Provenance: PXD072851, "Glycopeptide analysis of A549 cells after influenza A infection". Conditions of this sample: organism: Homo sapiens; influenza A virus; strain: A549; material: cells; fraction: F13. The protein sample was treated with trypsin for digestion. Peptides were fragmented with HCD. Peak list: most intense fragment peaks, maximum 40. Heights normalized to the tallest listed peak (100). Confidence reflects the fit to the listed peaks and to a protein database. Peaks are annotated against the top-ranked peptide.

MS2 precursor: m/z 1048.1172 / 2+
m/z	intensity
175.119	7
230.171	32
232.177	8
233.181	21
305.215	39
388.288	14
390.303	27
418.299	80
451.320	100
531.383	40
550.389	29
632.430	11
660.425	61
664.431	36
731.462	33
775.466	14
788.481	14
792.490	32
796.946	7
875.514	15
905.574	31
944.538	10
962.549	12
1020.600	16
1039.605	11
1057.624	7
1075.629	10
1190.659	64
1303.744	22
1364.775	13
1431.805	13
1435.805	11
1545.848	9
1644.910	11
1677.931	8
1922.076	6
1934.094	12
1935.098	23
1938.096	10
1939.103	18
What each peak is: y1 +K[TMTpro] (451.320), y2 +V (550.389), y3 +N (664.431), y4 +Q (792.490), y5 +I (905.574), y6 +D (1020.600), y10 (1364.775), y11 +A (1435.805), y13 +LE (1677.931), b1 +[TMTpro]-L (418.299), b2 +L (531.383), b3 +E (660.425), b4 +A (731.462), b5 +G (788.481), b6 +S (875.514), b7 +S (962.549), b8 +L (1075.629), b9 +D (1190.659), b10 +I (1303.744), b11 +Q (1431.805), b12 +N (1545.848), b13 +V (1644.910), y4-17 (775.466), b7-18 (944.538), b8-18 (1057.624), a1 (390.303), a3 (632.430), precursor-17^2 (1039.605), cleaved tag (305.215)
Peptide call: [TMTpro]-LLEAGSSLDIQNVK[TMTpro] [99%]
Share of listed intensity explained: 83% | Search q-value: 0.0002 | Stretches of unproven order: none